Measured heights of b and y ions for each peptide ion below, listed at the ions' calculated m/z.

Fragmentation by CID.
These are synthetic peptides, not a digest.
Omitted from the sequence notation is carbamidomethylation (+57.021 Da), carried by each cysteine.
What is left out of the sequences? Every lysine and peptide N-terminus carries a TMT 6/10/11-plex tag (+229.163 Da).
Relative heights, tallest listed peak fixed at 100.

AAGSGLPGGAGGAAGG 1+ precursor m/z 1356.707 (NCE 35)
m/z 429.266 | rel_int 4 | annotation b3;
m/z 516.298 | rel_int 12 | annotation b4;
m/z 517.237 | rel_int 2 | annotation y8;
m/z 573.319 | rel_int 39 | annotation b5;
m/z 574.258 | rel_int 3 | annotation y9;
m/z 671.311 | rel_int 66 | annotation y10;
m/z 686.403 | rel_int 100 | annotation b6;
m/z 783.456 | rel_int 4 | annotation b7;
m/z 784.395 | rel_int 5 | annotation y11;
m/z 840.478 | rel_int 10 | annotation b8;
m/z 841.416 | rel_int 3 | annotation y12;
m/z 897.499 | rel_int 18 | annotation b9;
m/z 968.536 | rel_int 29 | annotation b10;
m/z 985.470 | rel_int 5 | annotation y14;
m/z 1025.558 | rel_int 12 | annotation b11;
m/z 1056.507 | rel_int 4 | annotation y15;
m/z 1082.579 | rel_int 20 | annotation b12;
m/z 1153.616 | rel_int 47 | annotation b13;
m/z 1224.653 | rel_int 57 | annotation b14;
m/z 1281.675 | rel_int 19 | annotation b15

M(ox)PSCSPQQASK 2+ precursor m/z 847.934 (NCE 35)
m/z 377.206 | rel_int 25 | annotation b1;
m/z 808.353 | rel_int 75 | annotation b5;
m/z 887.515 | rel_int 50 | annotation y6;
m/z 1318.662 | rel_int 100 | annotation y10;
m/z 1319.592 | rel_int 50 | annotation b10

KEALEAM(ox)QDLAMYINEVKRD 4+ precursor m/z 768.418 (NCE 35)
m/z 358.739 | rel_int 25 | annotation b2++;
m/z 450.800 | rel_int 25 | annotation b4++;
m/z 515.321 | rel_int 100 | annotation b5++;
m/z 550.839 | rel_int 50 | annotation b6++;
m/z 624.357 | rel_int 25 | annotation b7++;
m/z 633.356 | rel_int 50 | annotation y8++;
m/z 688.386 | rel_int 25 | annotation b8++;
m/z 698.876 | rel_int 50 | annotation y9++;
m/z 716.471 | rel_int 25 | annotation b2;
m/z 724.361 | rel_int 100 | annotation y16+++;
m/z 734.395 | rel_int 50 | annotation y10++;
m/z 745.900 | rel_int 50 | annotation b9++;
m/z 746.472 | rel_int 50 | annotation y4;
m/z 790.937 | rel_int 100 | annotation y11++;
m/z 837.960 | rel_int 25 | annotation b11++;
m/z 903.481 | rel_int 25 | annotation b12++;
m/z 912.480 | rel_int 50 | annotation y13++;
m/z 985.997 | rel_int 25 | annotation y14++;
m/z 989.558 | rel_int 50 | annotation y6

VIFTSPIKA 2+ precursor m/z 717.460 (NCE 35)
m/z 329.239 | rel_int 86 | annotation b1;
m/z 442.323 | rel_int 74 | annotation b2;
m/z 553.345 | rel_int 1 | annotation y8++;
m/z 560.397 | rel_int 8 | annotation y3;
m/z 589.391 | rel_int 47 | annotation b3;
m/z 657.450 | rel_int 79 | annotation y4;
m/z 672.936 | rel_int 6 | annotation b8++;
m/z 690.439 | rel_int 39 | annotation b4;
m/z 744.482 | rel_int 47 | annotation y5;
m/z 777.471 | rel_int 33 | annotation b5;
m/z 845.529 | rel_int 57 | annotation y6;
m/z 992.598 | rel_int 98 | annotation y7;
m/z 1105.682 | rel_int 100 | annotation y8

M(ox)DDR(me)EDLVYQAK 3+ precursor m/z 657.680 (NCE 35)
m/z 369.721 | rel_int 2 | annotation y4++;
m/z 376.276 | rel_int 11 | annotation y1;
m/z 377.206 | rel_int 2 | annotation b1;
m/z 389.192 | rel_int 1 | annotation b4++;
m/z 447.313 | rel_int 21 | annotation y2;
m/z 453.713 | rel_int 2 | annotation b5++;
m/z 492.233 | rel_int 22 | annotation b2;
m/z 511.227 | rel_int 53 | annotation b6++;
m/z 567.769 | rel_int 13 | annotation b7++;
m/z 575.371 | rel_int 16 | annotation y3;
m/z 597.832 | rel_int 2 | annotation y8++;
m/z 607.260 | rel_int 10 | annotation b3;
m/z 617.303 | rel_int 15 | annotation b8++;
m/z 682.890 | rel_int 24 | annotation y9++;
m/z 698.834 | rel_int 13 | annotation b9++;
m/z 738.435 | rel_int 26 | annotation y4;
m/z 740.404 | rel_int 100 | annotation y10++;
m/z 762.864 | rel_int 12 | annotation b10++;
m/z 797.917 | rel_int 8 | annotation y11++;
m/z 837.503 | rel_int 7 | annotation y5;
m/z 906.419 | rel_int 6 | annotation b5;
m/z 950.587 | rel_int 40 | annotation y6;
m/z 1065.614 | rel_int 2 | annotation y7;
m/z 1233.598 | rel_int 2 | annotation b8

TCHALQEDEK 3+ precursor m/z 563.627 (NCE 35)
m/z 314.657 | rel_int 54 | annotation b3++;
m/z 331.218 | rel_int 2 | annotation b1;
m/z 350.176 | rel_int 84 | annotation b4++;
m/z 375.198 | rel_int 2 | annotation y4++;
m/z 376.276 | rel_int 40 | annotation y1;
m/z 406.718 | rel_int 41 | annotation b5++;
m/z 439.227 | rel_int 8 | annotation y5++;
m/z 470.747 | rel_int 100 | annotation b6++;
m/z 491.249 | rel_int 10 | annotation b2;
m/z 495.769 | rel_int 9 | annotation y6++;
m/z 505.318 | rel_int 38 | annotation y2;
m/z 531.287 | rel_int 35 | annotation y7++;
m/z 535.269 | rel_int 81 | annotation b7++;
m/z 592.782 | rel_int 55 | annotation b8++;
m/z 599.817 | rel_int 6 | annotation y8++;
m/z 620.345 | rel_int 59 | annotation y3;
m/z 628.307 | rel_int 32 | annotation b3;
m/z 657.303 | rel_int 27 | annotation b9++;
m/z 679.832 | rel_int 2 | annotation y9++;
m/z 699.345 | rel_int 31 | annotation b4;
m/z 749.388 | rel_int 67 | annotation y4;
m/z 812.429 | rel_int 34 | annotation b5;
m/z 877.446 | rel_int 37 | annotation y5;
m/z 940.487 | rel_int 2 | annotation b6;
m/z 990.531 | rel_int 9 | annotation y6;
m/z 1061.568 | rel_int 2 | annotation y7